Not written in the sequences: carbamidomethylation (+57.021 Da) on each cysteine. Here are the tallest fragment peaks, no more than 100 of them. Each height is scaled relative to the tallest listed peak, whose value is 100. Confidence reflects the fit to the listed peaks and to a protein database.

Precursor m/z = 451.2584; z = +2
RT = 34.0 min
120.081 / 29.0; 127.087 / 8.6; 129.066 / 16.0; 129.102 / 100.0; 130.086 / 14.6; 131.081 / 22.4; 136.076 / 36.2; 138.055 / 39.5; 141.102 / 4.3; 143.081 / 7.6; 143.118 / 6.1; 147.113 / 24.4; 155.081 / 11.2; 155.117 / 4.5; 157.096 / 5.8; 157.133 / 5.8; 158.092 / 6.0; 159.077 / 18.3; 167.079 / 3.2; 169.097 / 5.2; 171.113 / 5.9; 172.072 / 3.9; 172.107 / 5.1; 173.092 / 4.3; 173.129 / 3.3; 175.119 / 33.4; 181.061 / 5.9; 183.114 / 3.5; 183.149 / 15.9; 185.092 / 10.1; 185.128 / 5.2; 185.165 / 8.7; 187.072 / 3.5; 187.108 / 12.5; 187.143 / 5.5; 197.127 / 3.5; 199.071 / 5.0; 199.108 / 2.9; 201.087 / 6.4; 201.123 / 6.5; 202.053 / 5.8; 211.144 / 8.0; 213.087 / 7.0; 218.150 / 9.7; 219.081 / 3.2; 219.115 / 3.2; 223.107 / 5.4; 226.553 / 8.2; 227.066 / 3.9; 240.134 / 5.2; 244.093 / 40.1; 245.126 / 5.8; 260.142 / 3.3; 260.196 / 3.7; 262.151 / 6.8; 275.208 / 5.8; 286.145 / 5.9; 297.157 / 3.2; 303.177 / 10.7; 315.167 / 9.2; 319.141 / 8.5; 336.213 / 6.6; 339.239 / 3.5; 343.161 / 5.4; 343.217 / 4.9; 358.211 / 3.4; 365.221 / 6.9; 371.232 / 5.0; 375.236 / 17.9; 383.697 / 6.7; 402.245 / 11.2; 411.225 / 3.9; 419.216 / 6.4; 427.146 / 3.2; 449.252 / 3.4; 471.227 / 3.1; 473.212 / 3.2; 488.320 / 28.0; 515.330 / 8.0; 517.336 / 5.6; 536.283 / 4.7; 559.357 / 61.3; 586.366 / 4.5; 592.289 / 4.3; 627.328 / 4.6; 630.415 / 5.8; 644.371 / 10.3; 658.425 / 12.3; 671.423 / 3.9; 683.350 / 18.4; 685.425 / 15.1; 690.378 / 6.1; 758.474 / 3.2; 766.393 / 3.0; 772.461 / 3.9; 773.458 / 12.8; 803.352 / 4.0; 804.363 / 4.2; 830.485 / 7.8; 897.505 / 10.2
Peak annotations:
175.119  y1
262.151  y2
375.236  y3
488.320  y4
559.357  y5
658.425  y6
773.458  y7
129.066  b2
244.093  b3
343.161  b4
158.092  y1-NH3
245.126  y2-NH3
358.211  y3-NH3
315.167  a4
Peptide: AGDVAIISR
Confidence: very high
Other candidates: none
PTMs: none | Monoisotopic mass: 900.5029 Da | Error: -0.7 ppm | Share of listed intensity explained: 25% | Protein: Succinyl-CoA synthetase, alpha subunit (Ferpe_0306, H9UAA4) | Location: 141-149 | Organism: Fervidobacterium pennivorans | Neutral mass: 900.502 Da | Stretches of unproven order: A1-G2

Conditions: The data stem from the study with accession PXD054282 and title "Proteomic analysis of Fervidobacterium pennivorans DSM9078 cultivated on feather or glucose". Organism: Fervidobacterium pennivorans DSM 9078. Recorded for this sample: strain: DSM 9078; genome: CP003260. The protease here was trypsin. Instrument for these spectra: Orbitrap Exploris 480.